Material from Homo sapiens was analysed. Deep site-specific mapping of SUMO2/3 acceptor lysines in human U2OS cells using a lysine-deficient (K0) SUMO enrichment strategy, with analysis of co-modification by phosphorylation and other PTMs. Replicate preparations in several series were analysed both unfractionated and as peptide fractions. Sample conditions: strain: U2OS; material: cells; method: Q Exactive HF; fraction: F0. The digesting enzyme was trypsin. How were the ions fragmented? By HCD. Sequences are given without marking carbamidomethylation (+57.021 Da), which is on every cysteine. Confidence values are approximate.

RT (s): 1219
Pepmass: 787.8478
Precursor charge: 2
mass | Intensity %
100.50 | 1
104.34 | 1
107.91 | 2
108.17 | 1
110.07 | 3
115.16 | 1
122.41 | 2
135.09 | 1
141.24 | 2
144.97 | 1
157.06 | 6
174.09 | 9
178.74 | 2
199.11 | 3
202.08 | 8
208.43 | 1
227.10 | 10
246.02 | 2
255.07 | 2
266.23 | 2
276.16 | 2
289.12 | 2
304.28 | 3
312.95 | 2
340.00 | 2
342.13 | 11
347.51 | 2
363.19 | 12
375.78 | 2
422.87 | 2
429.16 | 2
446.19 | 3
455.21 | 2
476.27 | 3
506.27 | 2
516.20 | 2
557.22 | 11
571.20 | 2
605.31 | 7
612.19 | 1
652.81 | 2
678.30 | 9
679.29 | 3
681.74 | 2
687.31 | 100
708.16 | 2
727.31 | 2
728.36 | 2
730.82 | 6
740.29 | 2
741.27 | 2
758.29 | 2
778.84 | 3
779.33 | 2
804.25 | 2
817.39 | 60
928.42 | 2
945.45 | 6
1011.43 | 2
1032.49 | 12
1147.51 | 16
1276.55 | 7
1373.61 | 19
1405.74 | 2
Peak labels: 687.31 is y(12)++, 817.39 is y(7), 1373.61 is y(12), 1147.51 is y(10), 1032.49 is y(9), 363.19 is y(3), 557.22 is internal-PEDSQ, 342.13 is internal-PED, 227.10 is internal-PE, 678.30 is y(12)-H2O++, 174.09 is a(2), 202.08 is b(2), 1276.55 is y(11), 605.31 is y(5), 945.45 is y(8), 730.82 is y(13)++, 199.11 is internal-PE-CO, 778.84 is parent-H2O++, 476.27 is y(4), 779.33 is parent-NH3++, 758.29 is b(7), 429.16 is internal-SPED, 741.27 is b(7)-NH3, 928.42 is y(8)-NH3, 740.29 is b(7)-H2O, 455.21 is internal-PDEI, 276.16 is y(2)
Best match: NSPEDSQPDEISEK
Reliability: very strong, 99%
Close rivals: none
Molecular formula: C63H99N17O30
Mass error: +4.2 ppm
Cleavages seen: 11 of 13
From protein: Zinc finger protein 782 (ZNF782, Q6ZMW2)
Position in protein: 79-92
Protein's organism: Homo sapiens
Order taken from the database: P8-D9, E13-K14